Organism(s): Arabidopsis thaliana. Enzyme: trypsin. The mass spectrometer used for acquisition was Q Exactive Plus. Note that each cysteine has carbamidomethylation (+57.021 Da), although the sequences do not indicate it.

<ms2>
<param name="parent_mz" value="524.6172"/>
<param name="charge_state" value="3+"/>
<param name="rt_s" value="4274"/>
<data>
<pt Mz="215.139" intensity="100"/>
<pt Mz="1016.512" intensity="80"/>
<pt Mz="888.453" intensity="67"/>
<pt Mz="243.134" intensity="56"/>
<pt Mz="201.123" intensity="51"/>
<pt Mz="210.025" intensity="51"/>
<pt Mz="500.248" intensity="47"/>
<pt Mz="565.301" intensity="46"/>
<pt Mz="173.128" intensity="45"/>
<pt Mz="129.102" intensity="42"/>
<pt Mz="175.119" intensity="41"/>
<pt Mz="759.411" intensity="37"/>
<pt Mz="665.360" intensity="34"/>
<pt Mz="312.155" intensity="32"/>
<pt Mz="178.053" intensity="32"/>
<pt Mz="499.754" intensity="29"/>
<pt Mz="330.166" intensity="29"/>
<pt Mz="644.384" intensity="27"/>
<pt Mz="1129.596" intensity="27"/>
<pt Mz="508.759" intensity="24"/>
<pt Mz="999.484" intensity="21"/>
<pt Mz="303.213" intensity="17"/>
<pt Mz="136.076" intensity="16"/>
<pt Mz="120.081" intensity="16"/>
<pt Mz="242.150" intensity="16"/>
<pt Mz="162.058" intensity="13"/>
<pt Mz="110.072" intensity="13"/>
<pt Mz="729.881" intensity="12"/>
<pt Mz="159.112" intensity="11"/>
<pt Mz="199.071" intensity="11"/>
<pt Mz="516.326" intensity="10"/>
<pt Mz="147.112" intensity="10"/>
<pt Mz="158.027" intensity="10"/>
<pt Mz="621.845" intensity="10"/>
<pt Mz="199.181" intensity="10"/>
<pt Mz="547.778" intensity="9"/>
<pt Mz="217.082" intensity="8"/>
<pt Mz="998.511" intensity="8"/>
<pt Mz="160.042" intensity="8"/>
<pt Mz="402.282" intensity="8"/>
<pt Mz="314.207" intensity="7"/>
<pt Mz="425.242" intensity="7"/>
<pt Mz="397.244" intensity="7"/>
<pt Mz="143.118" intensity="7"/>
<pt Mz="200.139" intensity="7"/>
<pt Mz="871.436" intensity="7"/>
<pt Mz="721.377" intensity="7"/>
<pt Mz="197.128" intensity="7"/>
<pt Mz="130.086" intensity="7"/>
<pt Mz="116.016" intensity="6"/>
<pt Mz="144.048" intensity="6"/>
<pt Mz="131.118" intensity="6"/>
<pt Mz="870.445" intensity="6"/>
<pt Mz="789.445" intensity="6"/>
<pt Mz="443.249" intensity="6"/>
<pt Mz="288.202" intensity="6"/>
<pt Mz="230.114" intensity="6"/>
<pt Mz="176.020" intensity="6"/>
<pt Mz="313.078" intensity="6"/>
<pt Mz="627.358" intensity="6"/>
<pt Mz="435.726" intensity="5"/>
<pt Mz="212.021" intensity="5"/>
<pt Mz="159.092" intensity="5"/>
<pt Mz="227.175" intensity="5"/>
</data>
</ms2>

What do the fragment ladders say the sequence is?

The precursor's neutral mass is 1570.830 Da, given m/z 524.6172 and charge 3+.

y series, read from the C-terminus, beginning at water plus a proton (19.018):
y1 175.119: +156.101 = R
y2 303.213: +128.094 = K
y3 402.282: +99.069 = V
y4 516.326: +114.044 = N
y5 644.384: +128.058 = Q
y6 759.411: +115.027 = D
y7 888.453: +129.042 = E
y8 1016.512: +128.059 = Q
y9 1129.596: +113.084 = L/I
Subtracting the last y ion from MH+: 442.24 = a gap (residues unknown)

Here is the b series, read from the N-terminus and starting from a proton (1.007):
b2 243.134: +242.127 = perhaps E + L/I, or K + N (order unknown)
b3 330.166: +87.032 = S
b4 443.249: +113.083 = L/I

Combined: <gap 242.127>SLLQEDQNVKR. These steps give only the mass of each gap. Any L could be I.

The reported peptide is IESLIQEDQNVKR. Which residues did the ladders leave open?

- IE: calculated 242.127, observed 242.127
Calculated mass 1570.831 Da; observed 1570.830 Da.

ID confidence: 0.99
Peaks accounted for: {"173.128": "SL-CO internal", "175.119": "y1", "199.071": "ES-H2O internal", "199.181": "LI-CO internal", "201.123": "SL internal", "215.139": "a2", "217.082": "ES internal", "227.175": "LI internal", "242.150": "IQ internal", "243.134": "b2", "303.213": "y2", "312.155": "b3-H2O", "314.207": "SLI internal", "330.166": "b3", "402.282": "y3", "425.242": "b4-H2O", "435.726": "y7-H2O 2+", "443.249": "b4", "499.754": "y8-H2O 2+", "500.248": "y8-NH3 2+", "508.759": "y8 2+", "516.326": "y4", "565.301": "y9 2+", "621.845": "y10 2+", "627.358": "y5-NH3", "644.384": "y5", "665.360": "y11 2+", "729.881": "y12 2+", "759.411": "y6", "870.445": "y7-H2O", "888.453": "y7", "999.484": "y8-NH3", "1016.512": "y8", "1129.596": "y9"}